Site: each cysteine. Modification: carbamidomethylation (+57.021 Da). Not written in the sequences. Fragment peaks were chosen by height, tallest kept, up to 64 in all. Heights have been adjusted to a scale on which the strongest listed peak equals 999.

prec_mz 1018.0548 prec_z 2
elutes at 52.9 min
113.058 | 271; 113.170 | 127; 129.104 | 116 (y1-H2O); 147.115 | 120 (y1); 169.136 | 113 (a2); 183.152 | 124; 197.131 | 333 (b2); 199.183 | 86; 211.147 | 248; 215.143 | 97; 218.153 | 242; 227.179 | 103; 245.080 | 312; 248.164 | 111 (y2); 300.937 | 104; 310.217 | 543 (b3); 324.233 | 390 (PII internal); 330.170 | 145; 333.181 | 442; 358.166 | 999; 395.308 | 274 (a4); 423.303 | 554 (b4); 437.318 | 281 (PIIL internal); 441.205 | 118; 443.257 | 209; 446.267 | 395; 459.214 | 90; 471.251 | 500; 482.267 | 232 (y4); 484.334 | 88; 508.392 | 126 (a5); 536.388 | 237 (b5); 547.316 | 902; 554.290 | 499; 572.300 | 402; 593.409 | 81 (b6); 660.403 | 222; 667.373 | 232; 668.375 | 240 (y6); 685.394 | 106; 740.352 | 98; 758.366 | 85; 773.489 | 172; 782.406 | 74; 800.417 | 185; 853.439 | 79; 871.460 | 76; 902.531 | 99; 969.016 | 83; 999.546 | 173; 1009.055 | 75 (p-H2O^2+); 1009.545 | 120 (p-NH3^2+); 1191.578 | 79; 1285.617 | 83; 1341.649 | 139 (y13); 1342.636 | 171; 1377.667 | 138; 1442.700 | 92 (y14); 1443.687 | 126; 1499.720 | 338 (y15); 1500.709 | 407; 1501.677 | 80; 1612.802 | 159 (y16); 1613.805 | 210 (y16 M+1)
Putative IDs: {"VPIILGTGSNNTAESVSFTK": 0.90}
Mods: none; Chemical formula: C89H147N23O31; Error: +15.6 ppm; Bond coverage: 10 of 19; From protein: 4-hydroxy-tetrahydrodipicolinate synthase (dapA, A0A2X0RXX7); Organism: Brochothrix thermosphacta; Measured neutral mass: 2034.095 Da; Order taken from the database: V1-P2, G8-E14, S15-V16, S17-F18

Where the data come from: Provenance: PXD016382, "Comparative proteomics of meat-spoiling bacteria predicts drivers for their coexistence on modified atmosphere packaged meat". Experimental condition: material: bacterial cells; medium: meat simulation medium; time: exponential growth phase. Protease: trypsin. Run on Q Exactive HF-X, fragmented with HCD.